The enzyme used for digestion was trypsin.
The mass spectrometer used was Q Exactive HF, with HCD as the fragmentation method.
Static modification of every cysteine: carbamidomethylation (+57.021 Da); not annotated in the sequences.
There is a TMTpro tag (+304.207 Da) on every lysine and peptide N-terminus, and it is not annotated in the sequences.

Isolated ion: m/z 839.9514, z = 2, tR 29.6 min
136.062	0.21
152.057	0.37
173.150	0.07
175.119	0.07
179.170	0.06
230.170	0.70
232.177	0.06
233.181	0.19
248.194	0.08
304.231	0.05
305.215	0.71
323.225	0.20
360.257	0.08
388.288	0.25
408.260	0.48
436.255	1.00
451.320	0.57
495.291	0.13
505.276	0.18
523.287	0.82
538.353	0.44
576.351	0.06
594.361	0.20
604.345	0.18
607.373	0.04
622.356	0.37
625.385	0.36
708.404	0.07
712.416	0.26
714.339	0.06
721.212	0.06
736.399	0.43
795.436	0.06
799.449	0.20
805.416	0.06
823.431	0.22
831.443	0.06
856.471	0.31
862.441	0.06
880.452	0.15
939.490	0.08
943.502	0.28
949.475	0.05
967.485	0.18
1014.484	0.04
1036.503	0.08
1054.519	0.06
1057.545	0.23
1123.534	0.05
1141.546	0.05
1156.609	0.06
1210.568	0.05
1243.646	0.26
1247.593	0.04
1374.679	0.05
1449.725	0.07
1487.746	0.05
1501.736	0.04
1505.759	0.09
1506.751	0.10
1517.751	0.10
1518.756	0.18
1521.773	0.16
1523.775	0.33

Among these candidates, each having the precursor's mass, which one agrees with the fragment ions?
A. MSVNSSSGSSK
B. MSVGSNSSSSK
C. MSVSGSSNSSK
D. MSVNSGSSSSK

Choice D (MSVNSGSSSSK). b and y ions matched in the spectrum: 15 for A, 15 for B, 11 for C and 19 for D.

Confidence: almost certain
Interpreted peaks: b1 (436.255), b2 (523.287), cleaved tag (305.215), y1 (451.320), a1 (408.260), y2 (538.353), b4 (736.399), b3 (622.356), y3 (625.385), y6 (856.471), y7 (943.502), y10 (1243.646), y4 (712.416), y8 (1057.545), b5 (823.431), a3 (594.361), y5 (799.449), b2-H2O (505.276), b3-H2O (604.345), b7 (967.485), b6 (880.452), a2 (495.291), a7 (939.490), b8-H2O (1036.503), a4 (708.404), prec-NH3^2 (831.443), y9 (1156.609), b5-H2O (805.416), b8 (1054.519), a5 (795.436), b6-H2O (862.441), b9-H2O (1123.534), b7-H2O (949.475), b10-H2O (1210.568), b9 (1141.546), y3-H2O (607.373)